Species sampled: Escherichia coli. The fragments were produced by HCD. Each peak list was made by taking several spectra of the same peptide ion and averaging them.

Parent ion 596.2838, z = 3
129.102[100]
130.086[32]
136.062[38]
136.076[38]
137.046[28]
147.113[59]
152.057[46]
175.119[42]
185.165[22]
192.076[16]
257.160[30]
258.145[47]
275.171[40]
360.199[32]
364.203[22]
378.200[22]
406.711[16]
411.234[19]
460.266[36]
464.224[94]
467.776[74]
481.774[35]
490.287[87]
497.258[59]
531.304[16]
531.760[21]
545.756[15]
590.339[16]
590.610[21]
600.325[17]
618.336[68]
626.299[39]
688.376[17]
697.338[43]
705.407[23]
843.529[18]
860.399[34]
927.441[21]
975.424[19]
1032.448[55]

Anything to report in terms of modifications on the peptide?
Negative.

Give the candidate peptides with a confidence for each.
RLNFSHGDYAEHGQR
Confidence: very high, 99%

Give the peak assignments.
* 136.076 = immonium Y
* 175.119 = y1
* 360.199 = y3
* 378.200 = b6++
* 406.711 = b7++
* 464.224 = b8++
* 497.258 = y4
* 531.304 = b4
* 545.756 = b9++
* 590.339 = a5
* 590.610 = parent-NH3+++
* 600.325 = b5-H2O
* 618.336 = b5
* 626.299 = y5
* 697.338 = y6
* 860.399 = y7
* 927.441 = b8
* 975.424 = y8
* 1032.448 = y9

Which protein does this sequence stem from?
Pyruvate kinase I (pykF, P0AD61), residues 32 to 46.

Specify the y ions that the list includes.
y1, y3, y4, y5, y6, y7, y8 and y9.

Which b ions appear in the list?
b4, b5, b6, b7, b8 and b9.

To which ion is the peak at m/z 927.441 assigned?
Identity of m/z 927.441: b8 - the first 8 residues (RLNFSHGD), charge 1+.